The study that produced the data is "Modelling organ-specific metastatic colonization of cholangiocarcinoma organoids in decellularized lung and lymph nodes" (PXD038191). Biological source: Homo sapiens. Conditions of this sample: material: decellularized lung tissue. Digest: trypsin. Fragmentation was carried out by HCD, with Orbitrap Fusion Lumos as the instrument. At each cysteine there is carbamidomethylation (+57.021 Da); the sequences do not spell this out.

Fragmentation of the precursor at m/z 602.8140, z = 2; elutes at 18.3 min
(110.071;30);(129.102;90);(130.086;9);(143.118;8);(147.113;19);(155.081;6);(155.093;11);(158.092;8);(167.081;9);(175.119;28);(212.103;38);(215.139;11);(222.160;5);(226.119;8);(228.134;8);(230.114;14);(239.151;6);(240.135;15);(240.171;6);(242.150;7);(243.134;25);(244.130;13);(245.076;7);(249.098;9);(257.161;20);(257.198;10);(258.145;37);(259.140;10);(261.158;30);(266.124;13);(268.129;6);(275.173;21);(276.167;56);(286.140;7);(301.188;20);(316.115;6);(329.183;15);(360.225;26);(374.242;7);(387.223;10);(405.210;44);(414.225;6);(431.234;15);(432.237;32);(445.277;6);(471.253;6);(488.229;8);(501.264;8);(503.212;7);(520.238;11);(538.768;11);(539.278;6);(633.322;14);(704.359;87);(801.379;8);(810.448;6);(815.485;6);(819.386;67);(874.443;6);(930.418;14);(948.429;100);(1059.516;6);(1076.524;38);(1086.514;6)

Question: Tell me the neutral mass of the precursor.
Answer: Computed: 1203.613 Da. Method: (m/z − 1.00728) × 2.

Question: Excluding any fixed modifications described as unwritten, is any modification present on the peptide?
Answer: Yes, the peptide carries deamidation on N7.

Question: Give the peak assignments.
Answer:
175.12,y1
276.17,y2
405.21,y3
520.24,y4
633.32,y5
704.36,y6
819.39,y7
948.43,y8
1076.52,y9
538.77,y9(2+)
257.20,b2
501.26,b4
158.09,y1-NH3
259.14,y2-NH3
503.21,y4-NH3
801.38,y7-H2O
930.42,y8-H2O
240.17,b2-NH3
240.14,internal-KE-H2O
245.08,internal-ED
258.15,internal-KE
316.12,internal-EDA

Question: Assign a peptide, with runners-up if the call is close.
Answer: KKEDALN(+0.98)ETR
Estimated confidence: secure, 99%
Next best: none

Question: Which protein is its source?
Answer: Clusterin (CLU, P10909), residues 80 to 89.

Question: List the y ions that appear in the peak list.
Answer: y1, y2, y3, y4, y5, y6, y7, y8 and y9.

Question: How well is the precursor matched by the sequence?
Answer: Error in ppm: +3.2 (calculated m/z 602.8120).